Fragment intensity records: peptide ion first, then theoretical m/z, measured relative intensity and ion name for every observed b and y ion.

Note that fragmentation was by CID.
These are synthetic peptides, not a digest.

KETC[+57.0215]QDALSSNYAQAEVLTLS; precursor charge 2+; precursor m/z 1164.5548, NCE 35
946.430 [100] b8+
1112.034 [100] b20++
1055.491 [98] b19++
1094.573 [90] y10+
1033.462 [61] b9+
948.426 [49] b17++
1004.968 [48] b18++
1120.494 [37] b10+
1596.696 [30] b14+
1468.637 [28] b13+
898.891 [24] b16++
833.346 [24] b7+
1397.600 [23] b12+
1895.844 [21] b17+
1667.733 [21] b15+
1796.776 [19] b16+
1234.537 [19] b11+
1382.680 [17] y13+
931.509 [17] y9+
762.309 [15] b6+
834.370 [14] b15++
661.377 [11] y6+
860.472 [10] y8+
732.414 [9] y7+
1566.801 [7] y15+
647.282 [7] b5+
532.334 [6] y5+
1295.648 [5] y12+
699.304 [5] b12++
433.266 [4] y4+
519.223 [4] b4+
734.822 [4] b13++
1495.764 [4] y14+
1809.886 [2] y17+
1681.828 [1] y16+
1969.917 [1] y18+
359.193 [1] b3+

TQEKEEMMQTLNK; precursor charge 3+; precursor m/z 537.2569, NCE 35
690.828 [100] y11++
603.346 [39] y5+
475.287 [27] y4+
734.387 [24] y6+
876.377 [20] b7+
504.212 [16] b8++
230.114 [14] b2+
568.242 [13] b9++
745.336 [12] b6+
367.697 [11] y6++
438.692 [11] b7++
732.329 [9] b12++
374.240 [9] y3+
626.307 [9] y10++
433.217 [8] y7++
261.156 [8] y2+
618.765 [7] b10++
497.738 [7] y8++
359.156 [7] b3+
754.858 [6] y12++
675.307 [5] b11++
1007.417 [5] b8+
487.251 [5] b4+
865.427 [4] y7+
373.172 [4] b6++
616.294 [3] b5+
244.129 [2] b4++
302.177 [2] y5++
562.260 [1] y9++
1123.512 [1] y9+
308.650 [1] b5++
994.470 [1] y8+
1135.476 [1] b9+
1236.524 [1] b10+
238.147 [1] y4++
1251.607 [1] y10+

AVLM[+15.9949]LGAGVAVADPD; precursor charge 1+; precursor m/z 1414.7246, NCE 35
1184.634 [100] b13+
998.570 [57] b11+
1069.607 [48] b12+
828.465 [40] b9+
899.502 [36] b10+
1281.687 [19] b14+
672.375 [10] b7+
729.396 [7] b8+
1244.619 [6] y13+
871.416 [4] y10+
743.357 [4] y8+
1343.688 [3] y14+
984.500 [2] y11+
814.394 [2] y9+
686.336 [2] y7+
1131.535 [1] y12+
601.338 [1] b6+
544.316 [1] b5+
587.267 [1] y6+
516.230 [1] y5+
431.232 [1] b4+

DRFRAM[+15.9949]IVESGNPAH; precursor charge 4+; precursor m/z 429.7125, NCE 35
324.167 [100] y3+
639.817 [67] b11++
567.790 [49] b9++
464.894 [42] b12+++
503.269 [32] b8++
611.306 [30] b10++
335.848 [25] b8+++
453.734 [19] b7++
438.210 [16] y4+
162.587 [15] y3++
696.838 [14] b12++
156.077 [13] y1+
219.608 [13] y4++
291.635 [10] y6++
582.263 [9] y6+
378.862 [8] b9+++
495.231 [7] y5+
248.119 [6] y5++
397.192 [5] b6++
711.306 [5] y7+
227.114 [5] y2+
497.245 [3] b13+++
356.156 [2] y7++
534.272 [2] y14+++
462.233 [2] y9++
288.156 [1] b4++
419.204 [1] b3+
571.269 [1] y11++
646.342 [1] b5+
535.750 [1] y10++
649.320 [1] y12++
265.131 [1] b6+++
302.825 [1] b7+++
745.364 [1] b13++
272.135 [1] b2+
210.106 [1] b3++
433.215 [1] y12+++
216.119 [1] b5+++
722.854 [1] y13++
1005.530 [1] b8+

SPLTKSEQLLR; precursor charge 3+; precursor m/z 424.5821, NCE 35
544.327 [100] y9++
487.785 [36] y8++
185.092 [13] b2+
401.287 [11] y3+
592.854 [7] y10++
437.261 [7] y7++
529.346 [6] y4+
298.176 [5] b3+
288.203 [4] y2+
745.420 [3] y6+
399.224 [3] b4+
372.200 [3] b7++
175.119 [2] y1+
373.214 [2] y6++
527.319 [2] b5+
436.230 [2] b8++
201.147 [1] y3++
549.314 [1] b10++
492.772 [1] b9++
743.393 [1] b7+
658.388 [1] y5+
265.176 [1] y4++
614.351 [1] b6+
871.452 [1] b8+
873.515 [1] y7+
144.605 [1] y2++
264.163 [1] b5++

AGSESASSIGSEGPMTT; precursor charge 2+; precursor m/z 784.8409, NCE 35
1063.454 [100] b12+
1120.475 [70] b13+
1348.568 [65] b15+
1066.472 [50] y11+
847.379 [41] b10+
677.274 [39] b8+
503.210 [38] b6+
790.358 [37] b9+
722.303 [36] y7+
892.408 [31] y9+
979.440 [31] y10+
934.411 [25] b11+
590.242 [23] b7+
506.228 [19] y5+
635.271 [17] y6+
1224.541 [16] y13+
449.206 [14] y4+
1137.509 [13] y12+
432.173 [9] b5+
345.140 [4] b4+
1217.528 [3] b14+
1449.616 [1] b16+
352.154 [1] y3+
1353.584 [1] y14+
779.324 [1] y8+

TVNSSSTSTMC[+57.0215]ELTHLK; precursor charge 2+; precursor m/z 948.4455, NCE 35
848.387 [100] y15++
1219.581 [55] y10+
900.461 [49] y7+
1132.549 [48] y9+
1407.661 [47] y12+
1320.629 [33] y11+
1031.501 [30] y8+
1494.693 [25] y13+
498.303 [24] y4+
791.366 [22] y14++
611.388 [16] y5+
397.256 [14] y3+
740.430 [14] y6+
576.262 [12] b6+
747.850 [11] y13++
704.334 [10] y12++
897.922 [10] y16++
1581.725 [10] y14+
875.393 [9] b16++
1636.694 [9] b15+
489.230 [8] b5+
1285.504 [8] b12+
764.342 [8] b8+
1499.635 [5] b14+
865.390 [4] b9+
1749.778 [4] b16+
315.166 [4] b3+
677.310 [4] b7+
402.198 [4] b4+
996.430 [2] b10+
610.294 [2] y10++
516.254 [1] y8++

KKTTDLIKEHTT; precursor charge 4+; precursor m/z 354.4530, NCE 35
421.243 [100] y7++
398.900 [69] b10+++
429.570 [65] y11+++
478.756 [49] y8++
120.066 [40] y1+
120.086 [40] b3+++
221.113 [37] y2+
319.506 [34] y8+++
129.102 [32] b2++
529.280 [25] y9++
529.316 [25] b9++
310.199 [22] b8+++
364.701 [21] y6++
344.205 [21] b6++
386.872 [19] y10+++
308.158 [18] y5++
487.215 [16] y4+
257.197 [14] b2+
287.663 [13] b5++
267.501 [13] b7+++
281.164 [11] y7+++
615.310 [9] y5+
597.846 [9] b10++
243.469 [5] y6+++
459.293 [5] b4+
244.111 [4] y4++
464.795 [4] b8++
574.320 [4] b5+
230.150 [4] b4++
687.404 [4] b6+
358.172 [2] y3+
358.245 [2] b3+
728.394 [1] y6+
153.769 [1] b4+++
800.488 [1] b7+
643.851 [1] y11++
648.370 [1] b11++